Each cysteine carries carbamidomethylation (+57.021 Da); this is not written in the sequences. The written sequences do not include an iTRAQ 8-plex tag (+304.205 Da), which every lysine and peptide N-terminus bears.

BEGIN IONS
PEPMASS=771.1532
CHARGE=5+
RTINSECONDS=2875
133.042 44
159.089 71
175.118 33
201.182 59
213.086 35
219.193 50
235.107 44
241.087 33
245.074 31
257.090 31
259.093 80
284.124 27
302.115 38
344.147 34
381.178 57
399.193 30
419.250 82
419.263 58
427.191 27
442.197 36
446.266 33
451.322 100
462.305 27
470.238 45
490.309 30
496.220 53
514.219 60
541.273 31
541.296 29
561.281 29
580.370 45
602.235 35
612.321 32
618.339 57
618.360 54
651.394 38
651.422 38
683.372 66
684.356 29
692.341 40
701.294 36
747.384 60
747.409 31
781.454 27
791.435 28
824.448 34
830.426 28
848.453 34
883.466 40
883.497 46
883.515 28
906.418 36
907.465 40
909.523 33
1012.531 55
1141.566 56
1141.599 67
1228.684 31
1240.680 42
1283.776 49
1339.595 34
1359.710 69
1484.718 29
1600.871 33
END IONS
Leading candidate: NAQETCSEDPASGECVAAWDEVEELSAAASHAR
Estimated probability: 90%
Could also be: -
Modifications: only the fixed ones
Elemental formula: C150[13C]7H243N46[15N]O62S2
Mass error: +8.9 ppm
Backbone bonds with an ion: 14 of 32
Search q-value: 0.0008
Fragment matches: 175.12 is y1+; 470.24 is y4+; 541.27 is y5+; 612.32 is y6+; 683.37 is y7+; 883.47 is y9+; 1012.53 is y10+; 1141.57 is y11+; 1484.72 is y14+; 419.25 is b1+; 618.36 is b3+; 747.38 is b4+; 848.45 is b5+; 1339.60 is b9+; 830.43 is b5-H2O+; 462.31 is a2+; 284.12 is int. DPA; 344.15 is int. DEV; 442.20 is int. PASGE; 159.09 is immonium W

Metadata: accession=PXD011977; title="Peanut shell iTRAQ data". The sample is from Arachis hypogaea. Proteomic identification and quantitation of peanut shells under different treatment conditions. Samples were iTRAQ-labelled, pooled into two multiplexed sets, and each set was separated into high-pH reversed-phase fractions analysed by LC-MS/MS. Digestion enzyme: trypsin. Measurements were performed with TripleTOF 5600 as the instrument.